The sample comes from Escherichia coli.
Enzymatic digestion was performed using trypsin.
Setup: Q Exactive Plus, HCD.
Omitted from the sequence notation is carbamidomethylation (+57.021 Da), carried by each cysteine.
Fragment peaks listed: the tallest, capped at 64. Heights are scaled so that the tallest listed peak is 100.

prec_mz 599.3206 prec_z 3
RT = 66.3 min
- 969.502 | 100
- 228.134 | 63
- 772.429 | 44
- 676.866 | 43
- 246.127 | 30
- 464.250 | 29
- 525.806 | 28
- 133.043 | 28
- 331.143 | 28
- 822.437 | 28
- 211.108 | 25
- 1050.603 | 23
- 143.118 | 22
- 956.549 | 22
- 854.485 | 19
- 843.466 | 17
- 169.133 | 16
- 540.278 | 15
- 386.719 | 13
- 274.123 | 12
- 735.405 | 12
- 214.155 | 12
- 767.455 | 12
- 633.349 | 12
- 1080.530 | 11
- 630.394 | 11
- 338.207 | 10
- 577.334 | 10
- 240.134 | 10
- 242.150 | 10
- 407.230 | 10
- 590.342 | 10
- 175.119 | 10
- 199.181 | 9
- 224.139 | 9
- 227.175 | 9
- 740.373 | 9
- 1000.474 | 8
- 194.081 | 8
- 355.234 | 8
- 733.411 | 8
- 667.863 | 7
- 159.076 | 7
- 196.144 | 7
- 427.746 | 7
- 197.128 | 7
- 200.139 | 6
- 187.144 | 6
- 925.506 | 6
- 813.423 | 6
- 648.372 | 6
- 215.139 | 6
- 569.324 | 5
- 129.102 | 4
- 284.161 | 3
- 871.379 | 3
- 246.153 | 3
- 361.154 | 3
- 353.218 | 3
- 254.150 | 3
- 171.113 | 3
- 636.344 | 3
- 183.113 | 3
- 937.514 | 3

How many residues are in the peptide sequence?
Residue count: 18.

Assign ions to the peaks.
175.119 → y1
246.153 → y2
630.394 → y6
767.455 → y7
854.485 → y8
427.746 → y8^2
1050.603 → y10
525.806 → y10^2
569.324 → y11^2
633.349 → y13^2
676.866 → y14^2
733.411 → y15^2
813.423 → y16^2
171.113 → b2
331.143 → b3
667.863 → y14-H2O^2
143.118 → a2
284.161 → int(SPV)
361.154 → int(CLS)
133.043 → imm(C(cam))

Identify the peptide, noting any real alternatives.
  GICLSAGSPVSHSALIAR: 0.99
Probable second peptide in the scan: VQFSSAIGPYK, 2+, precursor 598.82. Ions: b2 228.134, y3 407.230, y4 464.250, y5 577.334, y6 648.372, y7 735.405, y8 822.437, y9 969.502